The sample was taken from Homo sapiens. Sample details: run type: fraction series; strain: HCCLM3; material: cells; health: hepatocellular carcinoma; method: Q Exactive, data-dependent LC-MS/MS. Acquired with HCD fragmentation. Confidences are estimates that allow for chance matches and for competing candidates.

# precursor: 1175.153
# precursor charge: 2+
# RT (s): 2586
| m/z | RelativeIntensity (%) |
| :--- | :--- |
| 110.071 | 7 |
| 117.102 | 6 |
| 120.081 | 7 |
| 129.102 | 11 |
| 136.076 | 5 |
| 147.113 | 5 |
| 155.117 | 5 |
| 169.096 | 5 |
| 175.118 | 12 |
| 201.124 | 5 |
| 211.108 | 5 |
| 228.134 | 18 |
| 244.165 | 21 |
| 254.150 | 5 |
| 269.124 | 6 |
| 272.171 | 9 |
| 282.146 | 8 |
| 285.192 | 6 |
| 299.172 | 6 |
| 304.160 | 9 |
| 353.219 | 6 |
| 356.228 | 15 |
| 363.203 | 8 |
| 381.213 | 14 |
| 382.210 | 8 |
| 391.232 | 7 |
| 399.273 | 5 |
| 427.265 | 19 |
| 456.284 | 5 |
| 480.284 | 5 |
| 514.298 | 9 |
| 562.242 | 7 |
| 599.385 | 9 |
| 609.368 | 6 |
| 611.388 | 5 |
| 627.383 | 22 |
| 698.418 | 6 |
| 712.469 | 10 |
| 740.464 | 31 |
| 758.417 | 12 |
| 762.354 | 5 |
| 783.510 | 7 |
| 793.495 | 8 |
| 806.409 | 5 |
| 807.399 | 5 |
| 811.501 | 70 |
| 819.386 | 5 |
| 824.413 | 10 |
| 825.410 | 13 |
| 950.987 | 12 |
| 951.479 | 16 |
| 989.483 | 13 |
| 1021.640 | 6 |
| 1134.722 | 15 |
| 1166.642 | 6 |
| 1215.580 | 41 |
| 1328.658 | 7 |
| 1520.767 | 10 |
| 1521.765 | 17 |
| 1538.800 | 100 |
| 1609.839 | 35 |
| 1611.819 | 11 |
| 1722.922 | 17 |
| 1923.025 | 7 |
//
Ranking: {"KGVAASLLAPLLPEGIKEEEER": "secure"}
PTMs: none
Intensity explained: 68%
Source protein: Formin-binding protein 4 (FNBP4, Q8N3X1)
Location: 319-340
Neutral mass: 2348.291 Da
Stretches of unproven order: K1-V3, P10-L11, P13-E14, G15-I16, K17-E18
Assignments: y1 = 175.118, y2 = 304.160, y4 = 562.242, y6 = 819.386, y8 = 989.483, y10 = 1215.580, y11 = 1328.658, y13 = 1538.800, y14 = 1609.839, y15 = 1722.922, y17 = 1923.025, b3 = 285.192, b4 = 356.228, b5 = 427.265, b6 = 514.298, b7 = 627.383, b8 = 740.464, b9 = 811.501, b11 = 1021.640, b12 = 1134.722, y13-NH3 = 1521.765, b2-NH3 = 169.096, b7-H2O = 609.368, b9-H2O = 793.495, a5 = 399.273, a7 = 599.385, a8 = 712.469, a9 = 783.510, parent-NH3++ = 1166.642, SL internal = 201.124, GVA internal = 228.134, GVAA internal = 299.172